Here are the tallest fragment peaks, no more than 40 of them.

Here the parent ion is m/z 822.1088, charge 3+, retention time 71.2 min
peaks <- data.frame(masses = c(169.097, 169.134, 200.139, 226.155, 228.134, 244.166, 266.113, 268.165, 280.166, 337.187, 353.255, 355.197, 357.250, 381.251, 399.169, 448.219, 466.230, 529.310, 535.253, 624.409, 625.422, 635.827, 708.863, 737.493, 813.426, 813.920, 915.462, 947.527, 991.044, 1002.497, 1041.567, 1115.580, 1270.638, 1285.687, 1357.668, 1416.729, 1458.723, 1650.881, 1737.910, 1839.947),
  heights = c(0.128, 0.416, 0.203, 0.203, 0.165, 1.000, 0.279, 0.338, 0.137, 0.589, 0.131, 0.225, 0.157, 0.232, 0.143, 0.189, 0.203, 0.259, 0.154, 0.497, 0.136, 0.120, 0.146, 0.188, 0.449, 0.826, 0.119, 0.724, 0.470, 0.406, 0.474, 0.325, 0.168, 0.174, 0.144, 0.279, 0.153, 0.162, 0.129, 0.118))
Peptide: EGPVTSPPFRDSEQTVIPAVIPK [fairly high]
PTMs: none; Formula: C111H178N28O35; Calculated mass: 2463.3009 Da; Precursor mass error: +1.5 ppm; Backbone bonds with an ion: 7 of 22; Protein: Serine/threonine-protein kinase WNK1 (Wnk1, P83741); Organism: Mus musculus; Observed mass: 2463.305 Da; Residues the ladder does not order: E1-V4, P7-V16, P18-V20, P22-K23
Interpreted peaks: 244.166 y2 | 357.250 y3 | 624.409 y6 | 737.493 y7 | 947.527 y17²⁺ | 991.044 y18²⁺ | 1041.567 y19²⁺ | 226.155 y2-H2O | 266.113 b3-H2O | 466.230 b5-H2O | 268.165 internal PAV | 355.197 internal GPVT | 381.251 internal VIPA

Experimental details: The sample originates from Mus musculus. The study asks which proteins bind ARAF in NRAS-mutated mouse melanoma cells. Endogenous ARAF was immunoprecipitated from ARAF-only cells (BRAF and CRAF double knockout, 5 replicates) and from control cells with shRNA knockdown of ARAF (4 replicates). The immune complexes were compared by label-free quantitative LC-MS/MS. Sample details: strain: NRAS-mutated mouse melanoma cells; material: cultured melanoma cells; medium: HAM F-12 with 10% fetal bovine serum; extract: anti-ARAF immunoprecipitation, on-bead tryptic digest. Proteins were digested with trypsin. Fragmentation was carried out by HCD, with Q Exactive HF-X as the instrument.